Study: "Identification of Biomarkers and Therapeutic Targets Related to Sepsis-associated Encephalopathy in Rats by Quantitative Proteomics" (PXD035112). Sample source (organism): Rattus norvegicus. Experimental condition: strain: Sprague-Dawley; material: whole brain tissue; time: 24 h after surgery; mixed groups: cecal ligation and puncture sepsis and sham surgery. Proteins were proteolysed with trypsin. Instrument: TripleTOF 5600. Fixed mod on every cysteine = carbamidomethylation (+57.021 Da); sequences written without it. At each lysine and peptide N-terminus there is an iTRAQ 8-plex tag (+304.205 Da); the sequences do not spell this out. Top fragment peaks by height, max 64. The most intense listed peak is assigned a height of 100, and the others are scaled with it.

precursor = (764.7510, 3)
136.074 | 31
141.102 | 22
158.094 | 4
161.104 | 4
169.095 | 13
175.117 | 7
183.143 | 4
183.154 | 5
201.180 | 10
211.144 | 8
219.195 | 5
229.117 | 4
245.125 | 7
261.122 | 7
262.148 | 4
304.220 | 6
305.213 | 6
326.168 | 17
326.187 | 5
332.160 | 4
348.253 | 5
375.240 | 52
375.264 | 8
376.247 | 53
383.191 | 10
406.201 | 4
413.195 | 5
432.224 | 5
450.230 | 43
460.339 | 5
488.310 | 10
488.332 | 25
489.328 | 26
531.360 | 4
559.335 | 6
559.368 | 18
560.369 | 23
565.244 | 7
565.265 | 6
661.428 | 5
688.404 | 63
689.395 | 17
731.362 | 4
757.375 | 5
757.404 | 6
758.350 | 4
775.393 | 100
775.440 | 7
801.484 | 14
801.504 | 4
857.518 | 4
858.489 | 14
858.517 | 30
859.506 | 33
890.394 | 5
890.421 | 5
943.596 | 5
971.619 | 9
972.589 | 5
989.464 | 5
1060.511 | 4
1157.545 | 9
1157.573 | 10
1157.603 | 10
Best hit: AIAELGIYPAVDPLDSTSR
ID confidence: firm
PTMs: only the fixed ones
Molecular formula: C95[13C]7H166N25[15N]O33
Precursor mass error: -0.2 ppm
Intensity explained: 57%
Backbone bonds with an ion: 15 of 18
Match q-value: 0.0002
What each peak is: Y immonium = 136.07, int PA-CO = 141.10, y1-NH3 = 158.09, int PA = 169.10, y1 = 175.12, int PL = 211.14, int LD = 229.12, y2-NH3 = 245.13, int YP = 261.12, y2 = 262.15, tag ion = 305.21, int DPL = 326.17, int YPA = 332.16, a1 = 348.25, b1 = 376.25, int PAVD = 383.19, y4-H2O = 432.22, y4 = 450.23, b2 = 489.33, b3 = 560.37, y5 = 565.27, b4 = 689.40, y7-H2O = 757.38, y7-NH3 = 758.35, y7 = 775.39, b6 = 859.51, y8 = 890.42, b7 = 972.59, y9 = 989.46, y10 = 1060.51, y11 = 1157.57